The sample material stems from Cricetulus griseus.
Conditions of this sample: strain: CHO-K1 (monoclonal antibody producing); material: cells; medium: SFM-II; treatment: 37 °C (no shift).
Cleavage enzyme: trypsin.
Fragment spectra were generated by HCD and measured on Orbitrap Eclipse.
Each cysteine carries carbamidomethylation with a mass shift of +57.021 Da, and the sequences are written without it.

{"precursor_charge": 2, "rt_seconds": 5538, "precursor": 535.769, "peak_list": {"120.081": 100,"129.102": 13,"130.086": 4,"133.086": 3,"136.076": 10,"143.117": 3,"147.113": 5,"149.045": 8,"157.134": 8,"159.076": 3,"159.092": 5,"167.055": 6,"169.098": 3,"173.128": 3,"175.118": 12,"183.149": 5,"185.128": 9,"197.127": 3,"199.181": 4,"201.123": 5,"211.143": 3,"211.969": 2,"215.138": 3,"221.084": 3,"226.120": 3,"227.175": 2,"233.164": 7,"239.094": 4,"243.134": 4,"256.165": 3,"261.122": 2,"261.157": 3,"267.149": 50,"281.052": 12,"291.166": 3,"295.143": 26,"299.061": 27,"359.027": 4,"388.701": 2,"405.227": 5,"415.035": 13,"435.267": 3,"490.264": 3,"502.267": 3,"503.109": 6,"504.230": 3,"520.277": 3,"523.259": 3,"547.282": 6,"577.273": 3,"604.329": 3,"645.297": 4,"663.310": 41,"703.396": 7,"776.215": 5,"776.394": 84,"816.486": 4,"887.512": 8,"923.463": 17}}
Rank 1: FFIEEMVR (confidence 0.98)
Mods: none
Share of listed intensity explained: 60%
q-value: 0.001
Labelled peaks:
immonium F: 120.08
y1: 175.12
IE-CO internal: 215.14
FI-CO internal: 233.16
IE internal: 243.13
FI internal: 261.16
a2: 267.15
b2: 295.14
y6 2+: 388.70
y3: 405.23
y5-H2O: 645.30
y5: 663.31
y6: 776.39
y7: 923.46